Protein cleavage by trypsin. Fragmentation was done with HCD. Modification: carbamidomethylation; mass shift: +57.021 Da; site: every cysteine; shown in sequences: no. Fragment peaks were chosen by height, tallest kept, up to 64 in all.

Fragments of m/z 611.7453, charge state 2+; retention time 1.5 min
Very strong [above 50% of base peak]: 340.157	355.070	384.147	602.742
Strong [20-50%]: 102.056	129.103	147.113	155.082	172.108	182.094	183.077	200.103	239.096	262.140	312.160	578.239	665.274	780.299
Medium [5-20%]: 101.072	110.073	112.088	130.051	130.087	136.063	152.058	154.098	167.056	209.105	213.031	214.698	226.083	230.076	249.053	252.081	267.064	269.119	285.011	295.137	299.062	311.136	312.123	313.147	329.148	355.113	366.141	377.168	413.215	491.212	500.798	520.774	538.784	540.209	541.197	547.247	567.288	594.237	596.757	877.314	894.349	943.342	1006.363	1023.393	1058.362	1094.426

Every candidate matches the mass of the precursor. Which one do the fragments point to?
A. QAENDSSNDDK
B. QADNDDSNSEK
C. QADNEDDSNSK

A fits best. Ion matches (b and y): 12 for A, 4 for B and 5 for C.

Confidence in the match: very high
Marked peaks: 101.072: a1, 102.056: imm. E, 129.103: y1-H2O, 130.087: y1-NH3, 147.113: y1, 172.108: a2, 182.094: b2-H2O, 183.077: b2-NH3, 200.103: b2, 230.076: internal ND, 262.140: y2, 311.136: b3-H2O, 312.123: b3-NH3, 329.148: b3, 377.168: y3, 491.212: y4, 540.209: b5-H2O, 541.197: b5-NH3, 578.239: y5, 602.742: precursor-H2O++, 665.274: y6, 780.299: y7, 877.314: y8-NH3, 894.349: y8, 943.342: b9-H2O, 1006.363: y9-NH3, 1023.393: y9, 1058.362: b10-H2O, 1094.426: y10